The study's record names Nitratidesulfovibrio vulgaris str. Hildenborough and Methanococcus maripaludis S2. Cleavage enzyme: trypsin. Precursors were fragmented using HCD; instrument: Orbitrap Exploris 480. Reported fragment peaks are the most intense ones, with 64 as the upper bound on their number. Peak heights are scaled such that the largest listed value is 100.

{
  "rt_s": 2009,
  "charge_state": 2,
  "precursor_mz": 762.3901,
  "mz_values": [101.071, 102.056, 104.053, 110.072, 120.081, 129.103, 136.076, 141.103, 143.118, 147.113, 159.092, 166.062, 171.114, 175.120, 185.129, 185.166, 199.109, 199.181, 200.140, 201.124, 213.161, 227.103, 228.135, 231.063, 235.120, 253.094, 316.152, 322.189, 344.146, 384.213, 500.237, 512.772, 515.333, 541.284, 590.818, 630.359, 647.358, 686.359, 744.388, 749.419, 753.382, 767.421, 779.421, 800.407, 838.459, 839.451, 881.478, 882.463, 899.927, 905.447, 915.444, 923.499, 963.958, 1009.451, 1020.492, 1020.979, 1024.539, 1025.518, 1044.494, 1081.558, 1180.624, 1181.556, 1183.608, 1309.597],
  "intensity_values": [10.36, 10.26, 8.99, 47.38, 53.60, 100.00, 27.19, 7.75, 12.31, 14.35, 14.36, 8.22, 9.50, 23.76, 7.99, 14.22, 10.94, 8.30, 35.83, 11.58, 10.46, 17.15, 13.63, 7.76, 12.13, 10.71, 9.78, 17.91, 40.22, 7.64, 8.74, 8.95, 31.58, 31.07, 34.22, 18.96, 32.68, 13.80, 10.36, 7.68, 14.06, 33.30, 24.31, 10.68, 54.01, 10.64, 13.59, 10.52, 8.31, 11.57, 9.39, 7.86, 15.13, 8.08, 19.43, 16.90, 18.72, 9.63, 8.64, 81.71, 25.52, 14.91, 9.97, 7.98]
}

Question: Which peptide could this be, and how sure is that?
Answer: DDIVGWAHDVRGAI
Assignment confidence: 99%
Could also be: n/a

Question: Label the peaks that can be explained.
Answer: 110.072 -> H immonium | 159.092 -> W immonium | 185.129 -> y2-H2O+ | 185.166 -> int IV-CO | 213.161 -> int IV | 231.063 -> b2+ | 253.094 -> int HD | 316.152 -> a3+ | 344.146 -> b3+ | 384.213 -> y7++ | 500.237 -> b5+ | 512.772 -> y9++ | 515.333 -> y5+ | 541.284 -> y10++ | 590.818 -> y11++ | 630.359 -> y6+ | 647.358 -> y12++ | 753.382 -> precursor-H2O++ | 767.421 -> y7+ | 838.459 -> y8+ | 1009.451 -> b9+ | 1024.539 -> y9+ | 1081.558 -> y10+ | 1180.624 -> y11+

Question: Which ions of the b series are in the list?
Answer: b2, b3, b5 and b9.

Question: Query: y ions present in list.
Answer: y5, y6, y7, y8, y9, y10, y11 and y12.